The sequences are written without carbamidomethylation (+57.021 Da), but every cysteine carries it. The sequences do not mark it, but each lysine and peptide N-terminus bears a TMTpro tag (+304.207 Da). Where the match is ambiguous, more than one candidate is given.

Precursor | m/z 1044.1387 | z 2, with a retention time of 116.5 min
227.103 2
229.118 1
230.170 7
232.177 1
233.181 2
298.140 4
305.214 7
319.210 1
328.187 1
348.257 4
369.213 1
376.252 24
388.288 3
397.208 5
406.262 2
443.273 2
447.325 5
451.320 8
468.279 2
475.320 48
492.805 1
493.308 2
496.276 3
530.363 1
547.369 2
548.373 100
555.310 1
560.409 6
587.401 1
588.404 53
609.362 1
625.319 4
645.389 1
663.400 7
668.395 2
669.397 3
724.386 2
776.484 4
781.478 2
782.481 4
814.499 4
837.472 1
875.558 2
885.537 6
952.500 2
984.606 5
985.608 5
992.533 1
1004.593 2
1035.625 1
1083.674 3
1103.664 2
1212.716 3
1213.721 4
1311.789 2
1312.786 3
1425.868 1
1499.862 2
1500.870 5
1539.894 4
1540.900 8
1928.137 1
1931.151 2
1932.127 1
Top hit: AVIPEAVVEVLDPK
ID confidence: 99%
Monoisotopic mass: 2086.2535 Da; Mass error: +4.5 ppm; Explained intensity: 84%; From protein: Protein arginine N-methyltransferase 3 (PRMT3, O60678); Position in protein: 397-410; Measured neutral mass: 2086.263 Da; Residues the ladder does not order: P4-E5
Annotated peaks: internal PE at 227.10; internal VE at 229.12; internal PEA at 298.14; whole tag at 305.21; internal VVE at 328.19; a1+ at 348.26; b1+ at 376.25; internal PEAV at 397.21; a2+ at 447.33; y1+ at 451.32; b2+ at 475.32; internal PEAVV at 496.28; y2-H2O+ at 530.36; y2+ at 548.37; a3+ at 560.41; b3+ at 588.40; internal PEAVVE at 625.32; y3-H2O+ at 645.39; y3+ at 663.40; y4+ at 776.48; b5+ at 814.50; y5+ at 875.56; b6+ at 885.54; b7+ at 984.61; b7+ isotope at 985.61; y6+ at 1004.59; precursor-NH3++ at 1035.63; b8+ at 1083.67; y7+ at 1103.66; b9+ at 1212.72; b9+ isotope at 1213.72; b10+ at 1311.79; b10+ isotope at 1312.79; y11+ at 1499.86; b12+ at 1539.89

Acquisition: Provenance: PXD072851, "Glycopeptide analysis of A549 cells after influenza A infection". Proteolysis was carried out with trypsin. Fragmentation was done with HCD.